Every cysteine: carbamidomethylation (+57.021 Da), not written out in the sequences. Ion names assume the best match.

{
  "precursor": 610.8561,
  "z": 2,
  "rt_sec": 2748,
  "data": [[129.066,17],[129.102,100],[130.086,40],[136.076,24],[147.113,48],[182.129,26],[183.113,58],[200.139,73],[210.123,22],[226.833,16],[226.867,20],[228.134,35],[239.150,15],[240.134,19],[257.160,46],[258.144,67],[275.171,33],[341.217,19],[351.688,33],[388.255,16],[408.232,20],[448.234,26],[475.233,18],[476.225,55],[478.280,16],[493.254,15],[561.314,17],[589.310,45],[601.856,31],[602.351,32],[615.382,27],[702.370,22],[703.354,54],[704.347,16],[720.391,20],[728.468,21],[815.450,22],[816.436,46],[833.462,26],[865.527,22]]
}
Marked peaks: 147.113 -> y1, 275.171 -> y2, 388.255 -> y3, 615.382 -> y5, 728.468 -> y6, 865.527 -> y7, 228.134 -> b2, 493.254 -> b4, 833.462 -> b7, 129.102 -> y1-H2O, 130.086 -> y1-NH3, 257.160 -> y2-H2O, 258.144 -> y2-NH3, 210.123 -> b2-H2O, 476.225 -> b4-NH3, 589.310 -> b5-NH3, 702.370 -> b6-H2O, 703.354 -> b6-NH3, 351.688 -> b6-H2O++, 815.450 -> b7-H2O, 816.436 -> b7-NH3, 408.232 -> b7-H2O++, 200.139 -> a2, 601.856 -> precursor-H2O++, 602.351 -> precursor-NH3++, 341.217 -> internal INL, 478.280 -> internal VQHI
Match: QVQHINLLQK - 99%
PTMs: none
Formula: C54H93N17O15
Calculated monoisotopic mass: 1219.7037 Da
Mass error: -5.0 ppm
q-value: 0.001
From protein: Fibrinogen alpha chain (FGA, A0A3Q2HTG2)
Residues: 145-154
Precursor neutral mass: 1219.698 Da

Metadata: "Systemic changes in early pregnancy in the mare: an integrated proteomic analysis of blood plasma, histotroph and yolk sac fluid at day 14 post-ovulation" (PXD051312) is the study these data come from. The sample was obtained from Equus caballus. The study examines systemic proteome changes in early equine pregnancy by comparing blood plasma from pregnant and non-pregnant Thoroughbred mares at day 14 after ovulation. Plasma results were aligned with proteomes of uterine fluid (histotroph) and conceptus yolk sac fluid from 14-day pregnant mares. Sample conditions: health: non-pregnant; time: day 14 post-ovulation. Enzymatic digestion was performed using trypsin. Tandem mass spectra were obtained by HCD.